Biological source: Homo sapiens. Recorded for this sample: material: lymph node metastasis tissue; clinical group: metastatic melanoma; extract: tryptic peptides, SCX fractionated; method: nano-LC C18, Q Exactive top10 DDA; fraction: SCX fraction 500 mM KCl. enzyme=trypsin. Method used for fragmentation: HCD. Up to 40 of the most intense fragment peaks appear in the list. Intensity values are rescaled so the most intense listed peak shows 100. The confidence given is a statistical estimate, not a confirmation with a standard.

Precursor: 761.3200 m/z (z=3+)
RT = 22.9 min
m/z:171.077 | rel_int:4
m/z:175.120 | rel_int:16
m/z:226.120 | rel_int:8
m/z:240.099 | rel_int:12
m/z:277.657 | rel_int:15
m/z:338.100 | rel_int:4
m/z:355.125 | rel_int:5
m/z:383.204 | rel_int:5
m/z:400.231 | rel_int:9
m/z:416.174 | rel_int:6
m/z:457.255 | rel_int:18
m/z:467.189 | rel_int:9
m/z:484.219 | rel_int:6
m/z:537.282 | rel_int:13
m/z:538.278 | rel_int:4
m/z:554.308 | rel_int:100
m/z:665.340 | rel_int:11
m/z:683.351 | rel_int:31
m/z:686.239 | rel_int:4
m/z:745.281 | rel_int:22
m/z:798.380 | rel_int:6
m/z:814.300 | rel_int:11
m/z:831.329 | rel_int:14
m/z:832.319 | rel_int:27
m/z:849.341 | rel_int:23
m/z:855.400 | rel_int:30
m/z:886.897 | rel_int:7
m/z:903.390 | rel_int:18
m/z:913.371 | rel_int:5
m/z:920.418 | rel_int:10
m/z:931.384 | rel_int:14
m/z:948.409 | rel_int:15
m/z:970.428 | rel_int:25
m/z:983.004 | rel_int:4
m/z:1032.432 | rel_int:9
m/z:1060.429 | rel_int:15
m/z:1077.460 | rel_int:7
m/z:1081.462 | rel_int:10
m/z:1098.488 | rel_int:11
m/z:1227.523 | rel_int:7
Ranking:
#1 [Carbamyl]-M[Oxidation]REDYDSVEQDGDEPGPQR (prob. 99%)
PTMs: carbamylation on the N-terminus and oxidation on M1 | Calculated mass: 2280.9189 Da | Share of listed intensity explained: 55% | Bonds covered: 10 of 18 | Organism: Homo sapiens | Measured neutral mass: 2280.938 Da
Identified fragments:
m/z:171.077 | rel_int:4 | annotation:?
m/z:175.120 | rel_int:16 | annotation:y1
m/z:226.120 | rel_int:8 | annotation:PQ internal
m/z:240.099 | rel_int:12 | annotation:?
m/z:277.657 | rel_int:15 | annotation:y5++
m/z:338.100 | rel_int:4 | annotation:?
m/z:355.125 | rel_int:5 | annotation:?
m/z:383.204 | rel_int:5 | annotation:y3-NH3
m/z:400.231 | rel_int:9 | annotation:y3
m/z:416.174 | rel_int:6 | annotation:?
m/z:457.255 | rel_int:18 | annotation:y4
m/z:467.189 | rel_int:9 | annotation:?
m/z:484.219 | rel_int:6 | annotation:?
m/z:537.282 | rel_int:13 | annotation:y5-NH3
m/z:538.278 | rel_int:4 | annotation:?
m/z:554.308 | rel_int:100 | annotation:y5
m/z:665.340 | rel_int:11 | annotation:y6-H2O
m/z:683.351 | rel_int:31 | annotation:y6
m/z:686.239 | rel_int:4 | annotation:?
m/z:745.281 | rel_int:22 | annotation:?
m/z:798.380 | rel_int:6 | annotation:y7
m/z:814.300 | rel_int:11 | annotation:?
m/z:831.329 | rel_int:14 | annotation:?
m/z:832.319 | rel_int:27 | annotation:?
m/z:849.341 | rel_int:23 | annotation:?
m/z:855.400 | rel_int:30 | annotation:y8
m/z:886.897 | rel_int:7 | annotation:?
m/z:903.390 | rel_int:18 | annotation:?
m/z:913.371 | rel_int:5 | annotation:?
m/z:920.418 | rel_int:10 | annotation:?
m/z:931.384 | rel_int:14 | annotation:?
m/z:948.409 | rel_int:15 | annotation:?
m/z:970.428 | rel_int:25 | annotation:y9
m/z:983.004 | rel_int:4 | annotation:?
m/z:1032.432 | rel_int:9 | annotation:?
m/z:1060.429 | rel_int:15 | annotation:?
m/z:1077.460 | rel_int:7 | annotation:?
m/z:1081.462 | rel_int:10 | annotation:y10-NH3
m/z:1098.488 | rel_int:11 | annotation:y10
m/z:1227.523 | rel_int:7 | annotation:y11